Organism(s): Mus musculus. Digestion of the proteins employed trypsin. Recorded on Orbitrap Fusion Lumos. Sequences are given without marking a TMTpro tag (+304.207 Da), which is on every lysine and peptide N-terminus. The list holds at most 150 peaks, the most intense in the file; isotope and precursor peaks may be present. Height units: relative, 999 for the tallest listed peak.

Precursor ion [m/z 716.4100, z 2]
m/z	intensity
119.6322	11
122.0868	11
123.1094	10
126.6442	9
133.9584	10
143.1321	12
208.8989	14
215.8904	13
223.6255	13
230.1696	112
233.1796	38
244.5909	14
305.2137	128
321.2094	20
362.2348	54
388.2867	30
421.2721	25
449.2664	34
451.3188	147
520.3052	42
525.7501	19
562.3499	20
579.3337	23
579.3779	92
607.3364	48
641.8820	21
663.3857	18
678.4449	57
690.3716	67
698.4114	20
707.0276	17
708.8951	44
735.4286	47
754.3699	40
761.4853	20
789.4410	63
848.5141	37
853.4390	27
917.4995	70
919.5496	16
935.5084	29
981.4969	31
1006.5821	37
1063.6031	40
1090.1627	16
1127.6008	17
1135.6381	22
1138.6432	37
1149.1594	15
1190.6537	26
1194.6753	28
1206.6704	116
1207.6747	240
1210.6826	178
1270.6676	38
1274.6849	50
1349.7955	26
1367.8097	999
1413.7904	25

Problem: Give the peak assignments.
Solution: 305.2137 -> tag ion; 362.2348 -> b1; 421.2721 -> a2; 449.2664 -> b2; 451.3188 -> y1; 520.3052 -> b3; 562.3499 -> y2-NH3; 579.3779 -> y2; 607.3364 -> b4; 678.4449 -> y3; 690.3716 -> b5-CH4SO; 754.3699 -> b5; 761.4853 -> y4-CH4SO; 789.4410 -> b6-CH4SO; 848.5141 -> y5-CH4SO; 853.4390 -> b6; 917.4995 -> b7-CH4SO; 919.5496 -> y6-CH4SO; 981.4969 -> b7; 1006.5821 -> y7-CH4SO

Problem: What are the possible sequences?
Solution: GSASM(+15.99)VQK - 99%

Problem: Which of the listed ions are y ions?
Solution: y1, y2 and y3.

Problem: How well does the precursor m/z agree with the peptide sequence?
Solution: +0.4 ppm, based on a calculated m/z of 716.4097.

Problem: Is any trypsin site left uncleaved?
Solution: Missed sites: 0.

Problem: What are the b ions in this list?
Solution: b1, b2, b3, b4, b5, b6 and b7.